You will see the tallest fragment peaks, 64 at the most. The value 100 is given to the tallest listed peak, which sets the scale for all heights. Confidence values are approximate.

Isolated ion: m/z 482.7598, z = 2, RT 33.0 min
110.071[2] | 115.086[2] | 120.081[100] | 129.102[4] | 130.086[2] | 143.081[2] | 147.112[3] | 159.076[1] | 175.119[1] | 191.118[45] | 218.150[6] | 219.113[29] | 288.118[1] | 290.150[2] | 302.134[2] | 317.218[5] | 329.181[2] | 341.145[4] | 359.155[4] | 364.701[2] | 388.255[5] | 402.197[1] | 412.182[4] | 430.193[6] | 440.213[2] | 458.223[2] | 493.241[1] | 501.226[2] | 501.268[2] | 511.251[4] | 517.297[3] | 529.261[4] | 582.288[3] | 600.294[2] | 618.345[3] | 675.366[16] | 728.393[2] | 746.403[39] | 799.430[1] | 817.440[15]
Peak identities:
147.112,y1 +K
218.150,y2 +A
317.218,y3 +V
388.255,y4 +A
517.297,y5 +E
618.345,y6 +T
675.366,y7 +G
746.403,y8 +A
817.440,y9 +A
219.113,b2 +FA
290.150,b3 +A
129.102,y1-18
130.086,y1-17
329.181,y7-18(2+)
728.393,y8-18
364.701,y8-18(2+)
799.430,y9-18
191.118,a2
115.086,int AA-28
143.081,int AA
159.076,int GT
288.118,int GTE
302.134,int TEA
359.155,int AGTE
120.081,imm(F)
Call: FAAGTEAVAK
Match confidence: 99%
Chemical formula: C43H69N11O14
Monoisotopic mass: 963.5025 Da
Error: +2.6 ppm
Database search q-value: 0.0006

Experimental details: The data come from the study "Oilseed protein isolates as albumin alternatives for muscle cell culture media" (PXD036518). The sample: organism: Brassica napus; material: rapeseed protein isolate; extract: alkaline extraction, acid precipitation, soluble at pH 7.2, ultrafiltration 3 kDa. Proteins were subjected to digestion with trypsin. Tandem mass spectra were obtained on Orbitrap Exploris 480 by means of HCD fragmentation.